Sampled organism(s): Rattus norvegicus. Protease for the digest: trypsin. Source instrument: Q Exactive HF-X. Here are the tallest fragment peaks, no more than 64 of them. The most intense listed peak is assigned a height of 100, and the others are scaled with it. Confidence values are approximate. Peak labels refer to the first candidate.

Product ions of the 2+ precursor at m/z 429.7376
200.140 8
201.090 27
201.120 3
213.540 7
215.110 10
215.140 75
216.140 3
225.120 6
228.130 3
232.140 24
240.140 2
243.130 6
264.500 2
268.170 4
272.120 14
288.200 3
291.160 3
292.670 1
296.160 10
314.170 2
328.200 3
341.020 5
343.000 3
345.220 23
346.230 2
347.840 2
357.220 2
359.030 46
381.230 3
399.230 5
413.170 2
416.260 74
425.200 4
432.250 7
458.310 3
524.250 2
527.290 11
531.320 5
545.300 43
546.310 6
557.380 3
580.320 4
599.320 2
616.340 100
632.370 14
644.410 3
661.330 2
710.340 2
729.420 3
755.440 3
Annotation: 232.140 is y2+ +GR, 345.220 is y3+ +L, 416.260 is y4+ +A, 545.300 is y5+ +E, 616.340 is y6+ +A, 729.420 is y7+ +I, 243.130 is b2+ +EI, 314.170 is b3+ +A, 215.110 is y2-NH3+, 328.200 is y3-NH3+, 399.230 is y4-NH3+, 527.290 is y5-H2O+, 599.320 is y6-NH3+, 225.120 is b2-H2O+, 296.160 is b3-H2O+, 425.200 is b4-H2O+, 215.140 is a2+, 272.120 is internal AEA
Leading candidate: EIAEALGR
Estimated probability: 99%
Could also be: none found
Modified residues: none; Molecular formula: C36H63N11O13; Precursor error: -0.0 ppm; Explained intensity: 69%; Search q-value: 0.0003; Stretches of unproven order: G7-R8